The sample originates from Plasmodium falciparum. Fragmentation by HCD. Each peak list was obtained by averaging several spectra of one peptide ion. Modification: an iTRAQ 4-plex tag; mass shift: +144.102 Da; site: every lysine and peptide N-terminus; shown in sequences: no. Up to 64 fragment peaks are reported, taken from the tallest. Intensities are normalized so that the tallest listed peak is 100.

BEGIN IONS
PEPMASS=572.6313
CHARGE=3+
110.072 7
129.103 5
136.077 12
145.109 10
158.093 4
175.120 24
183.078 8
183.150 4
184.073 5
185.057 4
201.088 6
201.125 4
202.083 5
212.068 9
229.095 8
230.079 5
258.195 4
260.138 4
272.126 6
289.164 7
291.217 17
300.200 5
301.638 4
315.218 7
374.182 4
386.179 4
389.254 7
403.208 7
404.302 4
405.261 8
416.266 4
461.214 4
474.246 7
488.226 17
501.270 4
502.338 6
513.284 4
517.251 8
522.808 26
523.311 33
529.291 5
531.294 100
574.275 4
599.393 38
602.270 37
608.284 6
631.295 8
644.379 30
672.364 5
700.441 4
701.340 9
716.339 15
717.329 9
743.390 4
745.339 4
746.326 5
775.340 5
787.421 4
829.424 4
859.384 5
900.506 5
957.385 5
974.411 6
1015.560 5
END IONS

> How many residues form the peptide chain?
Residue count: 14.

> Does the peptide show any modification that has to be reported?
No.

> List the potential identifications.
{"DNNNVSNNTPLTIR": "confident"}

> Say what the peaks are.
y(1) 175.120
y(3) 389.254
y(4) 502.338
y(5) 599.393
y(5)++ 300.200
y(6) 700.441
y(9) 1015.560
b(1) 260.138
b(2) 374.182
b(3) 488.226
b(4) 602.270
b(5) 701.340
y(1)-NH3 158.093
a(4) 574.275
intact tag 145.109

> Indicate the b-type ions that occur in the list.
b1, b2, b3, b4 and b5.

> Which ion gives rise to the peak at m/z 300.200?
You are looking at y(5)++ at m/z 300.200, which corresponds to the last 5 residues (PLTIR), charge 2+.